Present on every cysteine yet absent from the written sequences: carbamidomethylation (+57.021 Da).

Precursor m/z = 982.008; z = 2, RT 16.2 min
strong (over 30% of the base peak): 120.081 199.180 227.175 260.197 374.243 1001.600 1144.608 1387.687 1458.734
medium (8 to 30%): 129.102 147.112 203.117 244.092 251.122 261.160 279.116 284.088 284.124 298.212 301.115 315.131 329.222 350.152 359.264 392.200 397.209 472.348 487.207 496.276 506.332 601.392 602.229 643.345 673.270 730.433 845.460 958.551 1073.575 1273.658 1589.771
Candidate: LLFMANEADLDEELVIK
ID confidence: 99%
Competing matches: n/a
Mods: none
Explained intensity: 71%
Cleavages seen: 15 of 16
Order taken from the database: none
Peaks accounted for:
  147.112 y1
  260.197 y2
  359.264 y3
  472.348 y4
  601.392 y5
  730.433 y6
  845.460 y7
  958.551 y8
  1073.575 y9
  1144.608 y10
  1273.658 y11
  1387.687 y12
  1458.734 y13
  1589.771 y14
  227.175 b2
  374.243 b3
  129.102 y1-H2O
  199.180 a2
  244.092 internal-NE
  251.122 internal-FM-CO
  261.160 internal-LF
  279.116 internal-FM
  315.131 internal-ANE
  350.152 internal-FMA
  392.200 internal-LFM
  120.081 immonium F

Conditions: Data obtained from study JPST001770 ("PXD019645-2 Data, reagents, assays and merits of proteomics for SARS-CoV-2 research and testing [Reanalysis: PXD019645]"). Proteolytic enzyme: trypsin. The instrument used was Orbitrap Fusion Lumos.